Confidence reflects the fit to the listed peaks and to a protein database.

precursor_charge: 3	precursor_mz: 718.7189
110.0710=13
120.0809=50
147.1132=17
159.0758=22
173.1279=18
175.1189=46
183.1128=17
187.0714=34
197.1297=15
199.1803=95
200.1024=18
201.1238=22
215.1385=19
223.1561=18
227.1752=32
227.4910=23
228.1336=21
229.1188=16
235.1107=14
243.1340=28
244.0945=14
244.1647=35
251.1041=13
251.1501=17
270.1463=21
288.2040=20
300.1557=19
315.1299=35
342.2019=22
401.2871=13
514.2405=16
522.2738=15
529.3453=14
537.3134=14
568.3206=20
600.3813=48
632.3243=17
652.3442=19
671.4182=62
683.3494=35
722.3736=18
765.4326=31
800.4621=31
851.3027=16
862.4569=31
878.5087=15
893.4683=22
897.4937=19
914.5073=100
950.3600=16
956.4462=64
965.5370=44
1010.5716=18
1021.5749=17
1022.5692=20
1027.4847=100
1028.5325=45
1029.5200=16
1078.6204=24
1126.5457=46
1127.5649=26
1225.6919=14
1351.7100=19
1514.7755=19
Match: LLDAQVDSSFLSLLDGHVPK
Probability correct: 0.99
PTMs: none; Formula: C97H156N24O31; Calculated monoisotopic mass: 2153.1368 Da; Intensity explained: 30%; Bonds covered: 12 of 19; Order not shown by the fragments: A4-V6, D7-S9, G16-V18
Fragment assignments:
110.0710: Imm-H
120.0809: Imm-F
147.1132: y1
199.1803: a2
227.1752: b2
244.1647: y2
300.1557: internal-LDA
315.1299: internal-DAQ
342.2019: b3
537.3134: y5
652.3442: y6
765.4326: y7
862.4569: y16-H2O++
878.5087: y8
965.5370: y9
1078.6204: y10
1225.6919: y11
1514.7755: y14
Likely interfering peptide: HILGFDTGDAVLNEAAQILR, 3+, precursor 718.38. Ions: y1 175.1189, b2 251.1501, y2 288.2040, y3 401.2871, y4 529.3453, b5 568.3206, y5 600.3813, y6 671.4182, b6 683.3494, y7 800.4621, y8 914.5073, b9 956.4462, b10 1027.4847, b11 1126.5457

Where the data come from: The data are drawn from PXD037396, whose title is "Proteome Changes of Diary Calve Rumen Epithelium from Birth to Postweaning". This one is from Bos taurus. Recorded for this sample: strain: Holstein; material: rumen epithelium. The enzyme used for digestion was trypsin. The mass spectrometer used was Q Exactive HF, with HCD as the fragmentation method.